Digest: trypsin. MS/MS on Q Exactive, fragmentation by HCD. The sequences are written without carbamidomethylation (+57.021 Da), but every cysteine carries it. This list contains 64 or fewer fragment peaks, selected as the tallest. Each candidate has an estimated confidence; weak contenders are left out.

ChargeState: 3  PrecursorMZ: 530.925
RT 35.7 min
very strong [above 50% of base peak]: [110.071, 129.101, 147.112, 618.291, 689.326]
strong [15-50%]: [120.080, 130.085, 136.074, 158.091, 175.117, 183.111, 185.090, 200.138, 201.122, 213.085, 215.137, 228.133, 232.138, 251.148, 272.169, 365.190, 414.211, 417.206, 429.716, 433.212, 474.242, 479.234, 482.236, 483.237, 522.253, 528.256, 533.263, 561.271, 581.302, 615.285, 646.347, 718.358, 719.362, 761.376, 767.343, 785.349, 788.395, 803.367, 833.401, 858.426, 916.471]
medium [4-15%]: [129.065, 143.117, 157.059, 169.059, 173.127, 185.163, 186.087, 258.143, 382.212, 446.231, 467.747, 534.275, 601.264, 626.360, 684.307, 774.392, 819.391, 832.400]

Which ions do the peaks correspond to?
689.326	y7
618.291	y6
110.071	immonium H
175.117	y1
785.349	b7-18
433.212	y4
136.074	immonium Y
251.148	b2
561.271	y5
803.367	b7
788.395	y8
615.285	b5
528.256	b4
158.091	y1-17
365.190	b3
232.138	y2
601.264	y6-17
684.307	b6-18

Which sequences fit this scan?
LHNYSSTVAGQNSGR (99%)
Likely co-fragmented peptide: NLNHVSYGR (2+, m/z 530.27): b2 228.133, b4 479.234, y4 482.236, y5 581.302, y6 718.358, y7 832.400